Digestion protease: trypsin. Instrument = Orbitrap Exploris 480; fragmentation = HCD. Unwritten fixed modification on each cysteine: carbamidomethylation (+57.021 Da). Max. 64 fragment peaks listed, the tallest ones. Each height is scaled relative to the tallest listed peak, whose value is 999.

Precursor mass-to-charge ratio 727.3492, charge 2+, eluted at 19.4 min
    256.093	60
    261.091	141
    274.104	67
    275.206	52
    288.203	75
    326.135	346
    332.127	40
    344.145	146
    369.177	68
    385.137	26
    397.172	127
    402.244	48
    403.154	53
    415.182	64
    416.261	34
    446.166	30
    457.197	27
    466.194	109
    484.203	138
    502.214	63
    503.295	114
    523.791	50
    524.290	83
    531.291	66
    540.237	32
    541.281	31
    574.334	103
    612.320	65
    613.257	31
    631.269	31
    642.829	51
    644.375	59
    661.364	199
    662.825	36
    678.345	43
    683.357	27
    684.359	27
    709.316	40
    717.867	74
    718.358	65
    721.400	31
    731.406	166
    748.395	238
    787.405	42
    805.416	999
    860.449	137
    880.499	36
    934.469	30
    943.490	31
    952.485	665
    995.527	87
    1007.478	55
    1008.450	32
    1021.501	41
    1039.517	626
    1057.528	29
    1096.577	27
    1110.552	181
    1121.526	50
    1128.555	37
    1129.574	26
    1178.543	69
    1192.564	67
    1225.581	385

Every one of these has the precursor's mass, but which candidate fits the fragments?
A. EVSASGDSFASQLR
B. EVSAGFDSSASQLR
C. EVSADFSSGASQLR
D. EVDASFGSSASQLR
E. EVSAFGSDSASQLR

It is D, EVDASFGSSASQLR. Totals of matched b and y ions: 7 for A, 8 for B, 9 for C, 15 for D and 7 for E.

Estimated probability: 0.99
What each peak is:
| m/z | ion |
|---|---|
| 256.093 | int(DAS-H2O) |
| 274.104 | int(DAS) |
| 288.203 | y2 |
| 326.135 | b3-H2O |
| 344.145 | b3 |
| 397.172 | b4-H2O |
| 415.182 | b4 |
| 416.261 | y3 |
| 484.203 | b5-H2O |
| 502.214 | b5 |
| 503.295 | y4 |
| 574.334 | y5 |
| 631.269 | b6-H2O |
| 661.364 | y6 |
| 662.825 | y13 2+ |
| 748.395 | y7 |
| 787.405 | y8-H2O |
| 805.416 | y8 |
| 934.469 | y9-H2O |
| 952.485 | y9 |
| 1021.501 | y10-H2O |
| 1039.517 | y10 |
| 1110.552 | y11 |
| 1225.581 | y12 |